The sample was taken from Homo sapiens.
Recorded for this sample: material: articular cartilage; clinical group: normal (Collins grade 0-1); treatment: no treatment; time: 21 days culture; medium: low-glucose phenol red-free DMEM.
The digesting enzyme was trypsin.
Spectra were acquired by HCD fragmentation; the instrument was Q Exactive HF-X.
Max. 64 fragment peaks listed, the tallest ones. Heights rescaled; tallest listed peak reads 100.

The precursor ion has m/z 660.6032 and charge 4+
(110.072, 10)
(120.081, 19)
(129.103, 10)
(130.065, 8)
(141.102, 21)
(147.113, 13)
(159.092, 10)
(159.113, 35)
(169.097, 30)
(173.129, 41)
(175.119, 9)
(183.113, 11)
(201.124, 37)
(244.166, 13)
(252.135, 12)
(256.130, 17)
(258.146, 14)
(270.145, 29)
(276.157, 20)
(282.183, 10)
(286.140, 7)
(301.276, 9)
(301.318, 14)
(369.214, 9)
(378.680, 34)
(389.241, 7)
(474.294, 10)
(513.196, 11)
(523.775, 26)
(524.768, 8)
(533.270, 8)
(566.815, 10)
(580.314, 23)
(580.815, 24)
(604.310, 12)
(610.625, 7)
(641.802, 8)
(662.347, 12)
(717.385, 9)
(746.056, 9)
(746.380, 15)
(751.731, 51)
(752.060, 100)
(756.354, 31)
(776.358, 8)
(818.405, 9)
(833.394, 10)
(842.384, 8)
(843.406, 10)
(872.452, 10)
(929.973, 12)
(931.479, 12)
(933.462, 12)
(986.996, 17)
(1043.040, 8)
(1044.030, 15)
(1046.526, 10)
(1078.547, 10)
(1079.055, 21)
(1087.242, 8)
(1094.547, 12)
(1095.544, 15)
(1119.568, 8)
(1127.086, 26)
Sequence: ISSVPAINN[+0.9840]RLEHLYLNNNSIEK
Assignment confidence: tentative
Next best: ISSVPAIN[+0.9840]NRLEHLYLNNNSIEK, tentative; ISSVPAINNR[+0.9840]LEHLYLNNNSIEK, doubtful
Source protein: Prolargin (PRELP, P51888)
Protein positions: 303-325
Organism: Homo sapiens
Observed mass: 2638.384 Da
Ion assignments (first sequence): {"immonium H": 110.072, "y_1-H2O": 129.103, "y_1": 147.113, "a_2": 173.129, "b_2-H2O": 183.113, "b_2": 201.124, "y_2-H2O": 258.146, "b_3-H2O": 270.145, "y_2": 276.157, "internal PAI": 282.183, "b_4-H2O": 369.214, "y_3": 389.241, "y_19+++": 751.731, "y_19+++ iso1": 752.060, "y_7": 818.405, "y_8": 931.479, "y_17++": 1043.040, "y_18++": 1078.547, "y_18++ iso1": 1079.055, "y_9": 1094.547, "y_9 iso1": 1095.544, "y_19++": 1127.086}